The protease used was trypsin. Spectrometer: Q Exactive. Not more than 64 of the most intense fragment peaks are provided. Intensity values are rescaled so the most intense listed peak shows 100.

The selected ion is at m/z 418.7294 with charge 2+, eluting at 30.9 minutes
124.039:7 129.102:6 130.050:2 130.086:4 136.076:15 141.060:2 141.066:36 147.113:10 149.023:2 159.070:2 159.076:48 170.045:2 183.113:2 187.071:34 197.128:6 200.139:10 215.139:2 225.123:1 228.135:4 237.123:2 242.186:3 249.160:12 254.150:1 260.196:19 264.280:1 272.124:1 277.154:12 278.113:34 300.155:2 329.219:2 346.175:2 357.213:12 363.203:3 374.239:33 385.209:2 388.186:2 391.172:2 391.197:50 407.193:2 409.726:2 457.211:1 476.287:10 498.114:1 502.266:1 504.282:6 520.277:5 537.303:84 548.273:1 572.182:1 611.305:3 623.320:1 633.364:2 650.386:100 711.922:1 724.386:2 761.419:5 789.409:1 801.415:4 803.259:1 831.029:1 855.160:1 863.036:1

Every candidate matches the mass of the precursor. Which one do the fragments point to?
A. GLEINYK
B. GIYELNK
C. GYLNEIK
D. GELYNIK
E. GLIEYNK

Choice D (GELYNIK). Number of matched b and y ions: 3 for A, 2 for B, 2 for C, 7 for D and 1 for E.

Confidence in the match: 0.99
Peak identities: 129.10 -> y1-H2O; 130.09 -> y1-NH3; 136.08 -> imm Y; 147.11 -> y1; 159.08 -> a2; 187.07 -> b2; 200.14 -> int. NI-CO; 228.14 -> int. NI; 242.19 -> y2-H2O; 249.16 -> int. LY-CO; 260.20 -> y2; 277.15 -> int. LY; 278.11 -> int. YN; 300.16 -> b3; 357.21 -> y3-NH3; 374.24 -> y3; 391.20 -> int. LYN; 409.73 -> parent-H2O^2+; 504.28 -> int. LYNI; 520.28 -> y4-NH3; 537.30 -> y4; 633.36 -> y5-NH3; 650.39 -> y5; 761.42 -> y6-H2O